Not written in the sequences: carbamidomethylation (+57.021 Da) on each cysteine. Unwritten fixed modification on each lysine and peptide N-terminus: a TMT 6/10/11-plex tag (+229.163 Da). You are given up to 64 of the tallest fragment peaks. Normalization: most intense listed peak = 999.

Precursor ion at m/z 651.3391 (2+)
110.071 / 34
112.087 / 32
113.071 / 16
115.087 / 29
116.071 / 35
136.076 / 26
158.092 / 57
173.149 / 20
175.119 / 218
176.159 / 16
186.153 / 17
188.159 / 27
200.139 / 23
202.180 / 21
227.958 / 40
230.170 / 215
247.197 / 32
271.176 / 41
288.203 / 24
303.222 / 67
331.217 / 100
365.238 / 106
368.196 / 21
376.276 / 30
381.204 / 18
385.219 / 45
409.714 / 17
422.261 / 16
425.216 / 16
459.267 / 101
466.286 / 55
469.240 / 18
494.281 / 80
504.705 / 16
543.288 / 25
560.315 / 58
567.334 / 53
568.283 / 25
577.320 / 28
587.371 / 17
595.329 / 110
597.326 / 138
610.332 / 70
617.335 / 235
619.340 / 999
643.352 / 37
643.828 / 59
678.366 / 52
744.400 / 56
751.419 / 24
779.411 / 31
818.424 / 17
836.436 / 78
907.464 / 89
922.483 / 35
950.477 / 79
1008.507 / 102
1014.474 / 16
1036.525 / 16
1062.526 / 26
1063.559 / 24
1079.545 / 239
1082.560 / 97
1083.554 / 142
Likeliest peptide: TYTM[Oxidation]TGNLR - secure, 99%
Mods: oxidation on M4; Elemental formula: C52[13C]4H93N14[15N]O18S; Calculated monoisotopic mass: 1300.6648 Da; From protein: Kinesin-like protein (pav, Q8SXT9); Protein's organism: Drosophila melanogaster; Observed mass: 1300.664 Da; Stretches of unproven order: G6-N7
Annotation:
110.071 / 34 = ?
112.087 / 32 = immonium R-NH3
113.071 / 16 = ?
115.087 / 29 = ?
116.071 / 35 = ?
136.076 / 26 = immonium Y
158.092 / 57 = y1-NH3+
173.149 / 20 = ?
175.119 / 218 = y1+
176.159 / 16 = ?
186.153 / 17 = ?
188.159 / 27 = ?
200.139 / 23 = ?
202.180 / 21 = ?
227.958 / 40 = ?
230.170 / 215 = tag ion
247.197 / 32 = ?
271.176 / 41 = y2-NH3+
288.203 / 24 = y2+
303.222 / 67 = a1+
331.217 / 100 = b1+
365.238 / 106 = ?
368.196 / 21 = ?
376.276 / 30 = ?
381.204 / 18 = ?
385.219 / 45 = y3-NH3+
409.714 / 17 = ?
422.261 / 16 = ?
425.216 / 16 = ?
459.267 / 101 = y4+
466.286 / 55 = a2+
469.240 / 18 = ?
494.281 / 80 = b2+
504.705 / 16 = ?
543.288 / 25 = y5-NH3+
560.315 / 58 = y5+
567.334 / 53 = a3+
568.283 / 25 = ?
577.320 / 28 = b3-H2O+
587.371 / 17 = ?
595.329 / 110 = b3+
597.326 / 138 = ?
610.332 / 70 = ?
617.335 / 235 = ?
619.340 / 999 = precursor-CH4SO++
643.352 / 37 = y6-CH4SO+
643.828 / 59 = ?
678.366 / 52 = b4-CH4SO+
744.400 / 56 = y7-CH4SO+
751.419 / 24 = ?
779.411 / 31 = b5-CH4SO+
818.424 / 17 = ?
836.436 / 78 = b6-CH4SO+
907.464 / 89 = y8-CH4SO+
922.483 / 35 = ?
950.477 / 79 = b7-CH4SO+
1008.507 / 102 = ?
1014.474 / 16 = b7+
1036.525 / 16 = ?
1062.526 / 26 = ?
1063.559 / 24 = b8-CH4SO+
1079.545 / 239 = ?
1082.560 / 97 = ?
1083.554 / 142 = ?

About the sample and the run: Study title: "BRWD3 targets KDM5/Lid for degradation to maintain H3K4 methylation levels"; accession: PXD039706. The specimen is from Drosophila melanogaster. Sample details: material: embryos; time: 18-24 h after egg laying; extract: anti-HA immunoprecipitation; mixed conditions: BRWD3-HA IP and Oregon-R control IP, 3 replicates each. Enzymatic digestion was performed using trypsin. Tandem mass spectra were obtained on Orbitrap Fusion by means of HCD fragmentation.